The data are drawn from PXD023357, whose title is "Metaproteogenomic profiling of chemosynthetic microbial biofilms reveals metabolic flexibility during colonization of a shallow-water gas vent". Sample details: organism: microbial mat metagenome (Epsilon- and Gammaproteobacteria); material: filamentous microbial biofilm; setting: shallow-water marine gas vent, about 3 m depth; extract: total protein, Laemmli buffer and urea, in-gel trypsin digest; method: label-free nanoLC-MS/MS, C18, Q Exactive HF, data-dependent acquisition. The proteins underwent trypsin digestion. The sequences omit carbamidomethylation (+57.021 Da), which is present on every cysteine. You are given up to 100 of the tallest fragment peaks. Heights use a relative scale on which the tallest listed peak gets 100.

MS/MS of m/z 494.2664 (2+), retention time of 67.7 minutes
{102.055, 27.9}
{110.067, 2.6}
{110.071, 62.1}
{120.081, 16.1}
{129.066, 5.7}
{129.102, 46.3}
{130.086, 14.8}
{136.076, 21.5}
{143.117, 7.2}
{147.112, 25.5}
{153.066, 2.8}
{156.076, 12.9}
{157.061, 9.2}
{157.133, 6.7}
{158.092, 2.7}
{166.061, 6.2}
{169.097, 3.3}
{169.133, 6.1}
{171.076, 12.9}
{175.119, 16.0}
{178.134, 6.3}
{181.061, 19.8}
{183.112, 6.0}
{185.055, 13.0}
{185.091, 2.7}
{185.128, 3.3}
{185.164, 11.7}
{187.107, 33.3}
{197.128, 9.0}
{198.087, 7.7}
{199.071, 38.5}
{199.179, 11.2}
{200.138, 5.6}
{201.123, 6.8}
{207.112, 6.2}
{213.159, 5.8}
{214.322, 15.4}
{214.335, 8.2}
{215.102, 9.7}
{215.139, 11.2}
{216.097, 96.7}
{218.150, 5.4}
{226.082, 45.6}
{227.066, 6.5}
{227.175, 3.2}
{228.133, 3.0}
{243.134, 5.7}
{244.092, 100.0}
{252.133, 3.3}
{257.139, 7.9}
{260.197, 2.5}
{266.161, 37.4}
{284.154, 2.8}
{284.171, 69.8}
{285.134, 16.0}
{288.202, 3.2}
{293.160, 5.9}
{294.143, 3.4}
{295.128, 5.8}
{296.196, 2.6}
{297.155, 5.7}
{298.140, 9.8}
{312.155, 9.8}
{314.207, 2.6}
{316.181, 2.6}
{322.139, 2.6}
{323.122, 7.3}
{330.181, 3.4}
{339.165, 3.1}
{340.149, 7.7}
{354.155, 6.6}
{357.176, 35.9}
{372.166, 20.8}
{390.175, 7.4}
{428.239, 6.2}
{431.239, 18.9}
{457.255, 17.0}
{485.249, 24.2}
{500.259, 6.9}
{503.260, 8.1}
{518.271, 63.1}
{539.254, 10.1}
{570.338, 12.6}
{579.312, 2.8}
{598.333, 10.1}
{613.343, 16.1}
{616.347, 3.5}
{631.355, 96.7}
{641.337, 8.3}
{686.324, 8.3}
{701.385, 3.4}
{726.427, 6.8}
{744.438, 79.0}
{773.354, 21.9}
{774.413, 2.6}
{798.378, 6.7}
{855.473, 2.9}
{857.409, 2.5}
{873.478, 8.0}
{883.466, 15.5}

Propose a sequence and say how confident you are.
{"NEILSFHK": "99%"}

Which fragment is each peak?
imm. E (102.06) | imm. H (110.07) | imm. F (120.08) | y1-H2O (129.10) | y1-NH3 (130.09) | y1 (147.11) | internal-LS-H2O (183.11) | internal-IL-CO (199.18) | internal-LS (201.12) | internal-EI-CO (215.14) | a2 (216.10) | b2-H2O (226.08) | b2-NH3 (227.07) | internal-IL (227.18) | internal-EI (243.13) | b2 (244.09) | internal-FH-CO (257.14) | y2-H2O (266.16) | y2 (284.17) | internal-FH (285.13) | internal-ILS-H2O (296.20) | internal-ILS (314.21) | y5^2 (316.18) | b3-H2O (339.17) | b3-NH3 (340.15) | internal-SFH-H2O (354.16) | b3 (357.18) | internal-SFH (372.17) | y7-H2O^2 (428.24) | y3 (431.24) | internal-LSFH (485.25) | y4-H2O (500.26) | y4 (518.27) | y5-H2O (613.34) | y5 (631.36) | y6-H2O (726.43) | y6 (744.44) | y7-H2O (855.47) | y7 (873.48)